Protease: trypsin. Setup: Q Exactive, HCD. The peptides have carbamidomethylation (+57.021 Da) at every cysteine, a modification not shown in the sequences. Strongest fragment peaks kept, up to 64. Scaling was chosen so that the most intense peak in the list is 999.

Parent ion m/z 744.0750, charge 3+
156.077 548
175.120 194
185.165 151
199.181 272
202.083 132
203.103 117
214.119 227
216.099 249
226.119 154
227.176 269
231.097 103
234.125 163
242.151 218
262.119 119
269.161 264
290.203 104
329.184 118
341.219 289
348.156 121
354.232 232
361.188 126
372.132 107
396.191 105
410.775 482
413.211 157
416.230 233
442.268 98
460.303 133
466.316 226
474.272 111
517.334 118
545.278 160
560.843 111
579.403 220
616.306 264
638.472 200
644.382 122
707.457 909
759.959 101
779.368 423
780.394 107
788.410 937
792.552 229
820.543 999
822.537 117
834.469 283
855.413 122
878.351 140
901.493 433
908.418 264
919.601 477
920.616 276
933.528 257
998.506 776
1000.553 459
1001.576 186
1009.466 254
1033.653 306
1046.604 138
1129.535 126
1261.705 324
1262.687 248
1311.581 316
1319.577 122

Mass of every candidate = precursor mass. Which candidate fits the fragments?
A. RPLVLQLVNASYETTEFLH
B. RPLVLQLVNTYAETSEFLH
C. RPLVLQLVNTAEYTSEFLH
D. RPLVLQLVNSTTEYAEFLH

Answer: D

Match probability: 0.99
Marked peaks: y1 = 156.077, b3-H2O^2 = 175.120, int. NS = 202.083, int. TT = 203.103, int. VN = 214.119, int. TE = 231.097, int. LQ = 242.151, y2 = 269.161, b5^2 = 290.203, int. VLQ = 341.219, int. AEF = 348.156, b6^2 = 354.232, b7^2 = 410.775, y3 = 416.230, b8^2 = 460.303, b4 = 466.316, b9^2 = 517.334, y4 = 545.278, b10^2 = 560.843, b5 = 579.403, y5 = 616.306, b6 = 707.457, y6 = 779.368, a7 = 792.552, b7 = 820.543, b15-H2O^2 = 834.469, y7 = 908.418, b8 = 919.601, y8 = 1009.466, b9 = 1033.653, y11 = 1311.581